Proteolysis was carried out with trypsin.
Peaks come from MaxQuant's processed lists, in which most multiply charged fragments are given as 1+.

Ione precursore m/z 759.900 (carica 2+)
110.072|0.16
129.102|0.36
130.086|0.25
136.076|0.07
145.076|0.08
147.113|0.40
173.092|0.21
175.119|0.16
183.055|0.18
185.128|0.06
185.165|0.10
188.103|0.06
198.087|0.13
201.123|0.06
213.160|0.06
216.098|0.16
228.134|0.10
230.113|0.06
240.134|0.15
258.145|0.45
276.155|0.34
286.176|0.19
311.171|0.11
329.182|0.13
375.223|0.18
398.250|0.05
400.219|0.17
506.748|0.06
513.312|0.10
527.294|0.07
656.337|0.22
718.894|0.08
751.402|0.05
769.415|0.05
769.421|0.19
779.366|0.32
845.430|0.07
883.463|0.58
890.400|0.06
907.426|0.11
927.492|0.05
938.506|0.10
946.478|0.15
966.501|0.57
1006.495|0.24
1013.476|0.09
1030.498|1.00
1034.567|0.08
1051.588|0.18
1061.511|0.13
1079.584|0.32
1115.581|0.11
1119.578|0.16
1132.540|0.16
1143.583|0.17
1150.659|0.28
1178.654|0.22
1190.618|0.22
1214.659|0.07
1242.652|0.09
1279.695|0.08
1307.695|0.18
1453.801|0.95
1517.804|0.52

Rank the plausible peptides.
NTIAIVQPGAESYR
Probability: 99%
Close rivals: none in contention

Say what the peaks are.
{"779.366": "y7", "1006.495": "y9", "1190.618": "y11", "400.219": "b4", "1119.578": "y10", "216.098": "b2", "175.119": "y1", "198.087": "b2-H2O", "329.182": "b3", "907.426": "y8", "311.171": "b3-H2O", "136.076": "Y immonium", "890.400": "y8-NH3", "188.103": "a2"}
Another precursor seems to contribute: RLQEELNM[Oxidation]LVEK (2+), giving y1 147.113, y2 276.155, y3 375.223, b3 398.250, b4 527.294, b5 656.337, b6 769.421, b7 883.463, b8 1030.498, b9 1143.583, b10 1242.652